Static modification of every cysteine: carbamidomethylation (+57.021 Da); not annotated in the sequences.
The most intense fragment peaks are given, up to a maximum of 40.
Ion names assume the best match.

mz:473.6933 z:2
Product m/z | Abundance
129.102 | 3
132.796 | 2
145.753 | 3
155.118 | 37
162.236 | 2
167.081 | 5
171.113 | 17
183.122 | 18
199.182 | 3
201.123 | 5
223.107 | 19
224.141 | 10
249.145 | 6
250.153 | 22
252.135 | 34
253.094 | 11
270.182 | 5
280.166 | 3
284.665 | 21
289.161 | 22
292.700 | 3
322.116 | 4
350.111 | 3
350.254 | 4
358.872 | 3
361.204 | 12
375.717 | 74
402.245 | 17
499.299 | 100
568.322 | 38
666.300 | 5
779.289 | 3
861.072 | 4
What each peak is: 289.161 = y3 +GGR | 402.245 = y4 +L | 499.299 = y5 +P | 250.153 = y5(2+) | 666.300 = y6 +S(ph) | 568.322 = y6-H3PO4 | 284.665 = y6-H3PO4(2+) | 350.111 = b3-H3PO4 | 253.094 = a2 | 171.113 = internal-LG
Best match: S(ph)LS(ph)PLGGR [confident]
PTMs: phosphorylation on S1 and phosphorylation on S3
Elemental formula: C33H61N11O17P2
Theoretical neutral mass: 945.3722 Da
Precursor error: -0.2 ppm
Source protein: Cyclin-dependent kinase 13 (CDK13, Q14004)
Organism: Homo sapiens

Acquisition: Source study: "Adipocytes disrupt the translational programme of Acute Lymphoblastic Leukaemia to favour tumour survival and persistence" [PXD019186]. The analysed material came from Homo sapiens. Conditions of this sample: strain: Nalm-6; material: leukaemia cells isolated from co-culture; health: acute lymphoblastic leukaemia; medium: RPMI 1640 with 10% FBS; extract: phosphopeptides (TiO2 enrichment). Digestion was done with trypsin. Instrument used: Q Exactive.